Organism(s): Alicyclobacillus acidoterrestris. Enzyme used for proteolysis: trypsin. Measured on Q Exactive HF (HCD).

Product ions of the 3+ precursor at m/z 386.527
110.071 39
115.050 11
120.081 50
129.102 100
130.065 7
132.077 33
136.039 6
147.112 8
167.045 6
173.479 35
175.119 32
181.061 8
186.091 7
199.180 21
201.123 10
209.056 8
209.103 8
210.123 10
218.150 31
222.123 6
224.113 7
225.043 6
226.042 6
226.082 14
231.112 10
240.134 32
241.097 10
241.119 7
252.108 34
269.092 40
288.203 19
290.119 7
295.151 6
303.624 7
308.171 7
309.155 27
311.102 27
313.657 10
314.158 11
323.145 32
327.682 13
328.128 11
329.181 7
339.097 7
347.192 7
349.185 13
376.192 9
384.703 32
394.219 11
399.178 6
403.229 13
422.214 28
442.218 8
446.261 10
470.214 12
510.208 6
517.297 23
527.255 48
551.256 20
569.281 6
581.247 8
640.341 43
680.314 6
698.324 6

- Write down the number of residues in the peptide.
  A total of 11 residues.

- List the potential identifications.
  NQFGGHAVEKA
Reliability: 99%

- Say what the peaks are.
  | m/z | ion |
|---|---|
| 110.071 | immonium H |
| 120.081 | immonium F |
| 201.123 | y2-17 |
| 218.150 | y2 |
| 226.082 | b2-17 |
| 252.108 | internal GGH |
| 308.171 | internal HAV |
| 323.145 | internal GGHA |
| 327.682 | y6^2+ |
| 329.181 | y3-18 |
| 347.192 | y3 |
| 376.192 | y8-17^2+ |
| 384.703 | y8^2+ |
| 399.178 | internal FGGH |
| 446.261 | y4 |
| 517.297 | y5 |

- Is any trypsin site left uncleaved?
  Total missed: 1 (after K10).

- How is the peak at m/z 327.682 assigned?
  m/z 327.682 corresponds to y6^2+, i.e. the last 6 residues (HAVEKA), charge 2+.

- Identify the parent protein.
  Decarboxylating 6-phosphogluconate dehydrogenase (gnd, T0CYB3), residues 288 to 298.

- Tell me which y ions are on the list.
  y2, y3, y4, y5, y6 and y8.